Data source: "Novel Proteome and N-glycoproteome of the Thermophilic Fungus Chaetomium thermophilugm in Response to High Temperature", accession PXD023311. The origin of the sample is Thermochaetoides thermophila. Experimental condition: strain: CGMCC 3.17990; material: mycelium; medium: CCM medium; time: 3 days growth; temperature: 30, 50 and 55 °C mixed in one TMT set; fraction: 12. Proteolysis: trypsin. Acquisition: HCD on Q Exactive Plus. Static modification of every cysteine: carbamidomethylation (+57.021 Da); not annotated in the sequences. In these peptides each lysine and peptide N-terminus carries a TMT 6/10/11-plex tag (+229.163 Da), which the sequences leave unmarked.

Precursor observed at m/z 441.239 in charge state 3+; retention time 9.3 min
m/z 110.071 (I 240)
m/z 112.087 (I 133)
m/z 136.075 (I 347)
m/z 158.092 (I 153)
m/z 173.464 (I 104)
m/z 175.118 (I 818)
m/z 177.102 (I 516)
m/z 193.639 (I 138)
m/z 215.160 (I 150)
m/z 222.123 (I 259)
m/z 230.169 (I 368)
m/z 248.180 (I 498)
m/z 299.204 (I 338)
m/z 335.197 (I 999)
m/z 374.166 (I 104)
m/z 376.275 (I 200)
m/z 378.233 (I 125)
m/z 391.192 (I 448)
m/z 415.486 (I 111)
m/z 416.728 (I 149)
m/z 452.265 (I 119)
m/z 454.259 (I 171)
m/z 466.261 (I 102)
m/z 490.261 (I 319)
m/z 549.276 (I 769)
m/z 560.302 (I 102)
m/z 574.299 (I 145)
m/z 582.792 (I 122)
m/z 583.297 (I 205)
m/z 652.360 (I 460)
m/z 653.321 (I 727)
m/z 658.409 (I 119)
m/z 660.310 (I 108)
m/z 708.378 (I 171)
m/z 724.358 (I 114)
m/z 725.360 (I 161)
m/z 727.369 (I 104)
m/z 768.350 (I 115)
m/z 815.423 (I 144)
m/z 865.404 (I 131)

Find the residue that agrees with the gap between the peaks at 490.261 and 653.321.
That is a gap of 163.060, so it matches tyrosine (Y) (residue mass 163.063).

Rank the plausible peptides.
  RAPDYVSER | very high, 99%

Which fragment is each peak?
- b4++, 335.197
- y1, 175.118
- y5, 653.321
- b4-NH3, 652.360
- y3, 391.192
- tag ion, 230.169
- immonium Y, 136.075
- y4, 490.261
- y1-NH3, 158.092
- b5++, 416.728
- b8++, 574.299
- b5-NH3, 815.423
- b1++, 193.639
- immonium R-NH3, 112.087
- y7, 865.404
- y6, 768.350
- y3-NH3, 374.166
- b6++, 466.261

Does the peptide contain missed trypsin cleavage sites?
1 (after R1).